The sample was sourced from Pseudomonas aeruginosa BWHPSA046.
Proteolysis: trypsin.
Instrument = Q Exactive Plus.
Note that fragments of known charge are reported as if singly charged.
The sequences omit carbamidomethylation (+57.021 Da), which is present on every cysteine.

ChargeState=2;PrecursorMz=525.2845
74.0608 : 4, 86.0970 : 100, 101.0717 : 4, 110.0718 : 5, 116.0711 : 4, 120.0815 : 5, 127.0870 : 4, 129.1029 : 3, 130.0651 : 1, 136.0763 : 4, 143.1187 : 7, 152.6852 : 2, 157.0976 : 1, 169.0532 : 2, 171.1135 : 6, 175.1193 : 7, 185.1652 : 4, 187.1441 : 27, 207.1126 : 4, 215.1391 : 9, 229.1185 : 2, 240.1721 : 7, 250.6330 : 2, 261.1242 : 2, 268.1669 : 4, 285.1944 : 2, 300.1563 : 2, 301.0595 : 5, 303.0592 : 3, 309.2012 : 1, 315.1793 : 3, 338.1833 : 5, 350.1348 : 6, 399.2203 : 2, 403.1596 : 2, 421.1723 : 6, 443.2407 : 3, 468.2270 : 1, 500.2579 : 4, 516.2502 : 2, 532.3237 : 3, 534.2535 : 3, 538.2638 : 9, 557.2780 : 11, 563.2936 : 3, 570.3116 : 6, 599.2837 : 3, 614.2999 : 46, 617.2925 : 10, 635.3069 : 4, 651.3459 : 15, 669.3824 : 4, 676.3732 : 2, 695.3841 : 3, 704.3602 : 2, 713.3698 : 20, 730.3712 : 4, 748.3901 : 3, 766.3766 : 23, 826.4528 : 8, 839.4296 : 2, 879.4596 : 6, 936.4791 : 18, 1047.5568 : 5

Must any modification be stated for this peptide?
No reportable modification.

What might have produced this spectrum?
LGLDLAEYR
Confidence in the match: 99%

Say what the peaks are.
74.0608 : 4 ?, 86.0970 : 100 immonium L/I, 101.0717 : 4 ?, 110.0718 : 5 ?, 116.0711 : 4 ?, 120.0815 : 5 ?, 127.0870 : 4 ?, 129.1029 : 3 ?, 130.0651 : 1 ?, 136.0763 : 4 immonium Y, 143.1187 : 7 a2, 152.6852 : 2 ?, 157.0976 : 1 ?, 169.0532 : 2 ?, 171.1135 : 6 b2, 175.1193 : 7 y1, 185.1652 : 4 ?, 187.1441 : 27 ?, 207.1126 : 4 ?, 215.1391 : 9 ?, 229.1185 : 2 int LD, 240.1721 : 7 ?, 250.6330 : 2 ?, 261.1242 : 2 y4-NH3(2+), 268.1669 : 4 ?, 285.1944 : 2 ?, 300.1563 : 2 int DLA, 301.0595 : 5 ?, 303.0592 : 3 ?, 309.2012 : 1 ?, 315.1793 : 3 ?, 338.1833 : 5 y2, 350.1348 : 6 ?, 399.2203 : 2 b4, 403.1596 : 2 ?, 421.1723 : 6 ?, 443.2407 : 3 ?, 468.2270 : 1 ?, 500.2579 : 4 ?, 516.2502 : 2 ?, 532.3237 : 3 ?, 534.2535 : 3 ?, 538.2638 : 9 y4, 557.2780 : 11 ?, 563.2936 : 3 ?, 570.3116 : 6 ?, 599.2837 : 3 ?, 614.2999 : 46 ?, 617.2925 : 10 ?, 635.3069 : 4 ?, 651.3459 : 15 y5, 669.3824 : 4 ?, 676.3732 : 2 ?, 695.3841 : 3 ?, 704.3602 : 2 ?, 713.3698 : 20 ?, 730.3712 : 4 ?, 748.3901 : 3 ?, 766.3766 : 23 y6, 826.4528 : 8 ?, 839.4296 : 2 ?, 879.4596 : 6 y7, 936.4791 : 18 y8, 1047.5568 : 5 ?

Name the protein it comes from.
4-hydroxybenzoyl-CoA thioesterase (CAZ10_03340, A0A0C6F6U0), residues 46 to 54 (shared; other genes: 2).

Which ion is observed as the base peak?
For m/z 86.0970, the assignment is immonium L/I: the immonium ion of leucine or isoleucine.

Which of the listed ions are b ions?
b2 and b4.